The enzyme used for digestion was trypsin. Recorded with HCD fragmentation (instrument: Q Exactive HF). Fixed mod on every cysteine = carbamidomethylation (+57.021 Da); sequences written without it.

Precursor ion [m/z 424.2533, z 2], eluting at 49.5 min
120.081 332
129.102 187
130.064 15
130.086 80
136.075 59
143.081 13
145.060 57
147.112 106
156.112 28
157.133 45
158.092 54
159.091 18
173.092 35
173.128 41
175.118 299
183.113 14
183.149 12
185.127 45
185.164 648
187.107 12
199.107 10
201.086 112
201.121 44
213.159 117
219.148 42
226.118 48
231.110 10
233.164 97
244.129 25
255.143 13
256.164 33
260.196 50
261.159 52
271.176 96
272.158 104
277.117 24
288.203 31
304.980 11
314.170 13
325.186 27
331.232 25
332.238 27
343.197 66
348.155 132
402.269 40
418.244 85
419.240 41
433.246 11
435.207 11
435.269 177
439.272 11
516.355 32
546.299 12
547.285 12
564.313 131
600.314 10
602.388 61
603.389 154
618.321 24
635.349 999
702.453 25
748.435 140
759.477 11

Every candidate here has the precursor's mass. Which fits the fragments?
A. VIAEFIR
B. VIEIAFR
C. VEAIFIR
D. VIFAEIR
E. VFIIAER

A

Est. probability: 99%
Annotated peaks: y(1) (175.12); y(2) (288.20); y(3) (435.27); y(4) (564.31); y(5) (635.35); y(6) (748.44); b(2) (213.16); y(1)-NH3 (158.09); y(2)-NH3 (271.18); y(3)-NH3 (418.24); y(4)-H2O (546.30); y(4)-NH3 (547.29); y(5)-NH3 (618.32); a(2) (185.16); IA-CO internal (157.13); AE-CO internal (173.09); IA internal (185.13); AE internal (201.09); FI-CO internal (233.16); FI internal (261.16); EF internal (277.12); IAE internal (314.17); AEF internal (348.16); F immonium (120.08)